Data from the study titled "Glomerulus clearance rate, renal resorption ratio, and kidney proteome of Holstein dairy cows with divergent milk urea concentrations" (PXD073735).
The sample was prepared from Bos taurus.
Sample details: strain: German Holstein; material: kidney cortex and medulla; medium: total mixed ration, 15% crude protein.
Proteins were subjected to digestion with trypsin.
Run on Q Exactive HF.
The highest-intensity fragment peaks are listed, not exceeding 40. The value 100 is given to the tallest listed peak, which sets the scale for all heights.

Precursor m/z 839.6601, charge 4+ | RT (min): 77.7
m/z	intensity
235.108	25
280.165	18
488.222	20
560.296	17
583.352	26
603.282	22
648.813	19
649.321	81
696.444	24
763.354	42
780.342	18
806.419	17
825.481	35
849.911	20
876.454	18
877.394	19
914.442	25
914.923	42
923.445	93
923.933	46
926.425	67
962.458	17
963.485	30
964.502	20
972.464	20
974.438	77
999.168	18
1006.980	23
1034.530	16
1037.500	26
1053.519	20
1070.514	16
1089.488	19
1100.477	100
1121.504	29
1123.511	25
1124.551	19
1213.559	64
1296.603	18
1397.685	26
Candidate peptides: {"IRVDVLENQTM(+15.99)DTANELAILC(+71.04)YNPEFEK": "strong"}
Elemental formula: C145H231N37O50S2
Calculated mass: 3354.6112 Da
Precursor error: +0.0 ppm
Neutral mass: 3354.611 Da
Peak labels: 583.352: b5, 649.321: y5, 696.444: b6, 763.354: y6, 825.481: b7, 849.911: b15-H2O²⁺, 914.442: b16-H2O²⁺, 914.923: b16-NH3²⁺, 923.445: b16²⁺, 926.425: y7, 963.485: y16²⁺, 1006.980: b18-NH3²⁺, 1100.477: y8, 1213.559: y9, 1397.685: y11